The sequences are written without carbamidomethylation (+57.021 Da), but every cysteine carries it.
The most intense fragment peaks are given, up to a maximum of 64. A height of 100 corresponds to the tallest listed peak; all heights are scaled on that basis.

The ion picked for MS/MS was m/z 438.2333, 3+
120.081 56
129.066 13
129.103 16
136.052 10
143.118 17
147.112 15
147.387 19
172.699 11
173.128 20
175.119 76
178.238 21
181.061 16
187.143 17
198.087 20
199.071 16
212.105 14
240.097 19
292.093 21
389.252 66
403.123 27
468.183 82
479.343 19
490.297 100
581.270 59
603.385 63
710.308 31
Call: TNHDIELTTLR
Reliability: secure, 99%
Other candidates: nothing close
Modified residues: none | Chemical formula: C55H93N17O20 | Monoisotopic mass: 1311.6783 Da | Backbone bonds with an ion: 6 of 10 | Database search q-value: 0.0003 | Protein match: Centromere-associated protein E-like isoform X1 (LOC113507252, A0A7E5X0I2) | Taxon: Trichoplusia ni
Peak annotations:
  175.119 y1
  198.087 b2-H2O
  199.071 b2-NH3
  389.252 y3
  468.183 b4
  490.297 y4
  581.270 b5
  603.385 y5
  710.308 b6

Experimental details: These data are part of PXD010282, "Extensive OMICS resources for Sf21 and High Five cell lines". The study covers Spodoptera frugiperda and Trichoplusia ni. Experimental condition: strain: High Five; material: cells; extract: tryptic peptides, high pH reversed-phase prefractionated; method: MaxQuant Andromeda peak list, HCD FTMS. Proteins were cut into peptides with trypsin. Processing: isotope clusters collapsed and converted to charge 1; other peaks left as measured.